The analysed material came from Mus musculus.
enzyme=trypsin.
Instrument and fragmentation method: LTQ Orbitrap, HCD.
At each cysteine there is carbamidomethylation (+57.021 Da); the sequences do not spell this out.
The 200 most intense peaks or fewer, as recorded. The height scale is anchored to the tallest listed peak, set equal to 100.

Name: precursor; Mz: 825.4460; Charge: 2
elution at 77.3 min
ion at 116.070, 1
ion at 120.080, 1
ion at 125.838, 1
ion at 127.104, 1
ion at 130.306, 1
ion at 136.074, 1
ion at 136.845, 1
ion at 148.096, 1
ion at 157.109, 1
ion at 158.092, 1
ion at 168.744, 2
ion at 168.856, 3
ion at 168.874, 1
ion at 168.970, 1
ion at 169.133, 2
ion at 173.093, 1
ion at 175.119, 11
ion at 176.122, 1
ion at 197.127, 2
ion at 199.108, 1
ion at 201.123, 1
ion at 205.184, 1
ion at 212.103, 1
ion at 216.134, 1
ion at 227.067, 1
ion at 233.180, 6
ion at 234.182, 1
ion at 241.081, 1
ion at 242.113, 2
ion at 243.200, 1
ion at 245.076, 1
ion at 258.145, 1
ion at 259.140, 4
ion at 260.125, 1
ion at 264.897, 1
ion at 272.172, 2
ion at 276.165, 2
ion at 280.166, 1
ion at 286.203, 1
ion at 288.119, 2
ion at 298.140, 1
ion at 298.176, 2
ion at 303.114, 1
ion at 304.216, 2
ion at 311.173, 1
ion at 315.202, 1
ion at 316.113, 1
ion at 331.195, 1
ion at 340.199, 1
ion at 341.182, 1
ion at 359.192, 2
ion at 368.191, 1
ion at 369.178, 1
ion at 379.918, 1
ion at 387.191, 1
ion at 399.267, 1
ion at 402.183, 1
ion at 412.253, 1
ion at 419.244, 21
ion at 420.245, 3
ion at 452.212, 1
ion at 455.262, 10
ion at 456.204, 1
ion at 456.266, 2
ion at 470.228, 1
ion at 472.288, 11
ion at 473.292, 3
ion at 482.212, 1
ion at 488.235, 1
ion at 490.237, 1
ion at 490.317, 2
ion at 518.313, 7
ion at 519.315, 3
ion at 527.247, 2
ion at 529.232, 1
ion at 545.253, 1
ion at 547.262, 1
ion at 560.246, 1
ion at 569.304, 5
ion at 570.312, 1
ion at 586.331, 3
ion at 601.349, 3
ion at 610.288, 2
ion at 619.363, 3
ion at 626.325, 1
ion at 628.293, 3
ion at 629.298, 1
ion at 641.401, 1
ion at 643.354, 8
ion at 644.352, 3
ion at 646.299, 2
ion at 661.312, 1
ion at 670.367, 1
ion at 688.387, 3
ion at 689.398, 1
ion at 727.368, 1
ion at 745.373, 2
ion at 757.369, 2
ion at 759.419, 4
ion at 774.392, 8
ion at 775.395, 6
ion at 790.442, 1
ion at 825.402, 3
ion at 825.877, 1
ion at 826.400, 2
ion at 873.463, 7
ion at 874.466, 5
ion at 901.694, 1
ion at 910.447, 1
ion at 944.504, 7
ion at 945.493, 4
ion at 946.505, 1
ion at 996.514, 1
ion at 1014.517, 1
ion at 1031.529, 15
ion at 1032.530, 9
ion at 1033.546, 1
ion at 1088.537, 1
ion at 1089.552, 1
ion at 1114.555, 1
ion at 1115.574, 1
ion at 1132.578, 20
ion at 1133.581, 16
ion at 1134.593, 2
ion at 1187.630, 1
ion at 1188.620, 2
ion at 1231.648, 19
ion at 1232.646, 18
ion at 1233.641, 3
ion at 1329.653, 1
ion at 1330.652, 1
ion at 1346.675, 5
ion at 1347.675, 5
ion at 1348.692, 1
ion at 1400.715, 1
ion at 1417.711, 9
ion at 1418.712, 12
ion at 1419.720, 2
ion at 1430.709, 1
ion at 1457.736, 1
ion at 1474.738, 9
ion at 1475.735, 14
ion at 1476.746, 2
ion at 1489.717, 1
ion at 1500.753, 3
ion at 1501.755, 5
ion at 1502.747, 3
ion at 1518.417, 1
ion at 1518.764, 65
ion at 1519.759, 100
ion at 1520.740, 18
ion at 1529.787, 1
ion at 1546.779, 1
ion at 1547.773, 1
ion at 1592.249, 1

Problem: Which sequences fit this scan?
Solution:
#1 [Dimethyl:2H(4)]-VTADVTSAVMGNPVTR [90%]

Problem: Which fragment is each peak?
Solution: y1-H2O = 157.109 | y1-NH3 = 158.092 | int PV-CO = 169.133 | int TA = 173.093 | y1 = 175.119 | y1 13C = 176.122 | int PV = 197.127 | int VT = 201.123 | a2 = 205.184 | int NP = 212.103 | b2 = 233.180 | b2 13C = 234.182 | int TSA-H2O = 242.113 | int SAV = 258.145 | y2-NH3 = 259.140 | int TSA = 260.125 | y2 = 276.165 | int PVT-H2O = 280.166 | b3-H2O = 286.203 | int TAD = 288.119 | int PVT = 298.176 | int MGN = 303.114 | b3 = 304.216 | int NPV = 311.173 | int VTSA = 359.192 | int GNPV = 368.191 | int VMGN = 402.183 | b4 = 419.244 | b4 13C = 420.245 | y4-NH3 = 455.262 | y4-NH3 13C = 456.266 | y4 = 472.288 | y4 13C = 473.292 | a5 = 490.317 | b5 = 518.313 | b5 13C = 519.315 | y5-NH3 = 569.304 | y5-NH3 13C = 570.312 | y5 = 586.331 | b6-H2O = 601.349 | b6 = 619.363 | y6-NH3 = 626.325 | y6 = 643.354 | y6 13C = 644.352 | b7-H2O = 688.387 | y7-NH3 = 757.369 | b8-H2O = 759.419 | y7 = 774.392 | y7 13C = 775.395 | y8 = 873.463 | y8 13C = 874.466 | y9 = 944.504 | y10 = 1031.529 | y10 13C = 1032.530 | y11 = 1132.578 | y11 13C = 1133.581 | y11 13C2 = 1134.593 | y12 = 1231.648 | y12 13C = 1232.646 | y12 13C2 = 1233.641 | y13-NH3 = 1329.653 | y13-NH3 13C = 1330.652 | y13 = 1346.675 | y13 13C = 1347.675 | y14 = 1417.711 | y14 13C = 1418.712 | y14 13C2 = 1419.720 | y15-H2O = 1500.753 | y15-H2O 13C = 1501.755 | y15-H2O 13C2 = 1502.747 | y15 = 1518.764 | y15 13C = 1519.759

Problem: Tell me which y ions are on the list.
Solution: y1, y2, y4, y5, y6, y7, y8, y9, y10, y11, y12, y13, y14 and y15.

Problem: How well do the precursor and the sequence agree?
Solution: The theoretical m/z is 825.4451, which gives an error of +1.1 ppm.

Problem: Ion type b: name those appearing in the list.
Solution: b2, b3, b4, b5 and b6.

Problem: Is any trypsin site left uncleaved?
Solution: No site was missed.